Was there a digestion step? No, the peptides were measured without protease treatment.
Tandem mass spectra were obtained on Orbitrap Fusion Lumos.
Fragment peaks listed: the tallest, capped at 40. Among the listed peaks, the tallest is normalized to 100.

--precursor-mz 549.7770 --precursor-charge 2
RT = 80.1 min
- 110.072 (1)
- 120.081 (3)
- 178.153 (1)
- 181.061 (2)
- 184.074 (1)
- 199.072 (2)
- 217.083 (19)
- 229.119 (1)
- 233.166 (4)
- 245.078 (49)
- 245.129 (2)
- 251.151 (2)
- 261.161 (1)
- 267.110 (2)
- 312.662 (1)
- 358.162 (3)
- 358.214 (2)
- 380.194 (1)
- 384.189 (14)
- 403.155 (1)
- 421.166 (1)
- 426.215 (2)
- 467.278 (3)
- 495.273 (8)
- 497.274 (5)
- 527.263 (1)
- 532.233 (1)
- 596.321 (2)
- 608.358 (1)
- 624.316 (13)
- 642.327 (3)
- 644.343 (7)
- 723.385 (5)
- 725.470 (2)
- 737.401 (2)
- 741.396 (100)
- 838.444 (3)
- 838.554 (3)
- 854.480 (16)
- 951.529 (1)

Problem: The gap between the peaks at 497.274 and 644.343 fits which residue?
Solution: A gap of 147.069 fits phenylalanine (F), residue mass 147.068.

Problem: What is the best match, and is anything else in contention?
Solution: DELPFLHEV (confidence 99%)

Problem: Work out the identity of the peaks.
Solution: 110.072 (immonium H), 120.081 (immonium F), 217.083 (a_2), 229.119 (y_2-H2O), 233.166 (internal FL-CO), 245.078 (b_2), 245.129 (internal PF), 251.151 (internal LH), 261.161 (internal FL), 267.110 (internal HE), 358.162 (b_3), 358.214 (internal LPF), 380.194 (internal LHE), 384.189 (y_3), 495.273 (internal PFLH), 497.274 (y_4), 527.263 (internal FLHE), 624.316 (internal PFLHE), 644.343 (y_5), 723.385 (y_6-H2O), 741.396 (y_6), 854.480 (y_7)

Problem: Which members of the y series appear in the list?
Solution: y3, y4, y5, y6 and y7.

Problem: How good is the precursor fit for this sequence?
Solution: The m/z should be 549.7769 in theory, so the error is +0.1 ppm.